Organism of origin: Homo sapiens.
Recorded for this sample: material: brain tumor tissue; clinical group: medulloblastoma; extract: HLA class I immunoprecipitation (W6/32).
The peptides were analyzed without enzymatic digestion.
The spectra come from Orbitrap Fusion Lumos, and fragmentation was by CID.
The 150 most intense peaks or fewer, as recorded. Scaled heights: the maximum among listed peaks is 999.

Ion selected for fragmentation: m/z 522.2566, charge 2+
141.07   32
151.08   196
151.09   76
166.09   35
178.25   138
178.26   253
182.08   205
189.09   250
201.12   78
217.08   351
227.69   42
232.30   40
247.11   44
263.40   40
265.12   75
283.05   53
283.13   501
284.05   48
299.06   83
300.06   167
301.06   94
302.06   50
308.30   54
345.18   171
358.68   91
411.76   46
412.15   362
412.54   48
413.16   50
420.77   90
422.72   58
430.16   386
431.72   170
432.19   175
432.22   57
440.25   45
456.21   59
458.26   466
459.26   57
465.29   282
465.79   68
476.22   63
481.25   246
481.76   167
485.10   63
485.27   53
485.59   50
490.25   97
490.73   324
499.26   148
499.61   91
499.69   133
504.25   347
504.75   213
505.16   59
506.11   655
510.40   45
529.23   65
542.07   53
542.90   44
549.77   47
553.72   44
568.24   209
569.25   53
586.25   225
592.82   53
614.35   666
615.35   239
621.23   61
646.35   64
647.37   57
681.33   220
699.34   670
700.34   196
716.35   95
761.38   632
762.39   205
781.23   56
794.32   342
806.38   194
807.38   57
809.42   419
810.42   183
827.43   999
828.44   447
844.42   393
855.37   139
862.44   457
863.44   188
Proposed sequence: SEKLGVM[+15.9949]TY, 99%
Molecular formula: C45H74N10O16S
Precursor error: -1.8 ppm
Intensity explained: 60%
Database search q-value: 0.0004
Source protein: ATP-dependent zinc metalloprotease YME1L1 (YME1L1, Q96TA2)
Position in protein: 695-703
Fragment matches:
- 182.08: y1
- 189.09: a2
- 217.08: b2
- 265.12: y2-H2O
- 283.13: y2
- 345.18: b3
- 412.15: y3-H2O
- 413.16: y3-H2O iso1
- 422.72: b8-H2O^2+
- 430.16: y3
- 431.72: b8^2+
- 432.22: b8^2+ iso1
- 440.25: b4-H2O
- 458.26: b4
- 459.26: b4 iso1
- 529.23: y4
- 568.24: y5-H2O
- 569.25: y5-H2O iso1
- 586.25: y5
- 614.35: b6
- 615.35: b6 iso1
- 681.33: y6-H2O
- 699.34: y6
- 700.34: y6 iso1
- 761.38: b7
- 762.39: b7 iso1
- 809.42: y7-H2O
- 810.42: y7-H2O iso1
- 827.43: y7
- 828.44: y7 iso1
- 844.42: b8-H2O
- 862.44: b8
- 863.44: b8 iso1